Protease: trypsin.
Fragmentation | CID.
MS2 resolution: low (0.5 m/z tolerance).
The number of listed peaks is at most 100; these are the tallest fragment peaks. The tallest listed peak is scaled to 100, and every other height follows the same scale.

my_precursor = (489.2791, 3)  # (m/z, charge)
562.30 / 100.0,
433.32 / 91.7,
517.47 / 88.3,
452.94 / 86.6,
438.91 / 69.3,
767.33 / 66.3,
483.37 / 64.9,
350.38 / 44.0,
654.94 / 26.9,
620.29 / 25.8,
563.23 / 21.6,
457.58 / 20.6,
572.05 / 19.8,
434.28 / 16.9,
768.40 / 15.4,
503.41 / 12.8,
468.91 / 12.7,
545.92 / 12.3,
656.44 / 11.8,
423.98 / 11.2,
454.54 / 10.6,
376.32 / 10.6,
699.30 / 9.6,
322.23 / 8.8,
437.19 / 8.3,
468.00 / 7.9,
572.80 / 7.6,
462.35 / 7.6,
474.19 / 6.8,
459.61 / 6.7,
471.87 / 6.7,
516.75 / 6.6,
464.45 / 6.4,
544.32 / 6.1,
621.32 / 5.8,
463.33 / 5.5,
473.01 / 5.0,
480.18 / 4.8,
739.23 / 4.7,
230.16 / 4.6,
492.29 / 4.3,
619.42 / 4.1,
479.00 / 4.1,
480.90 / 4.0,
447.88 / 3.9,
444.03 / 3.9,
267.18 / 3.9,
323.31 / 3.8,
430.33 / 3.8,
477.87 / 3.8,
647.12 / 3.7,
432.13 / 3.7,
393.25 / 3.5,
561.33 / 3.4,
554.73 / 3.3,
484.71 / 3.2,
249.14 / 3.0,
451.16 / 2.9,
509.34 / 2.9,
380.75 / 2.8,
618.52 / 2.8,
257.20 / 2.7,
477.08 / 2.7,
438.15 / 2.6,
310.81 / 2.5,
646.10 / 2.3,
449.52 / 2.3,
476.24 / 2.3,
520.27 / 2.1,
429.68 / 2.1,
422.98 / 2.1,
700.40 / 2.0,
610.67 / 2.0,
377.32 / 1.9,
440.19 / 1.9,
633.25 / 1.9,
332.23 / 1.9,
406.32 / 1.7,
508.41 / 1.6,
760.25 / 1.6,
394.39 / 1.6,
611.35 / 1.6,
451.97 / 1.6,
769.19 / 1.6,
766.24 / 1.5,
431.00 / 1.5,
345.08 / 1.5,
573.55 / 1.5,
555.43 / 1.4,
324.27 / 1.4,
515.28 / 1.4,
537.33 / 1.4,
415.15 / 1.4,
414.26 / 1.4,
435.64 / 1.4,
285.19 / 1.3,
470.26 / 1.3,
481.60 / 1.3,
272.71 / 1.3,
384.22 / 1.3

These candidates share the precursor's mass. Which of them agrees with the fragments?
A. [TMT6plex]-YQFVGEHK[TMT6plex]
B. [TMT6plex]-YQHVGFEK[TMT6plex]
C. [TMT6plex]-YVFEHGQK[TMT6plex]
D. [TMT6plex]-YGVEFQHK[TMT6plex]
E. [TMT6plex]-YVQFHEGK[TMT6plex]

E, that is, [TMT6plex]-YVQFHEGK[TMT6plex]. Matched b and y ions by option: 9 for A, 6 for B, 10 for C, 8 for D and 14 for E.

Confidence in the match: 0.99
Annotation: y4++ = 350.38; y1+ = 376.32; y1+ M+1 = 377.32; b1+ = 393.25; y5++ = 423.98; y2+ = 433.32; y2+ M+1 = 434.28; b5++ = 452.94; precursor-H2O+++ = 483.37; b2+ = 492.29; b6++ = 517.47; y3-H2O+ = 544.32; b7++ = 545.92; y3+ = 562.30; y3+ M+1 = 563.23; b3+ = 620.29; b3+ M+1 = 621.32; y4+ = 699.30; y4+ M+1 = 700.40; b4+ = 767.33; b4+ M+1 = 768.40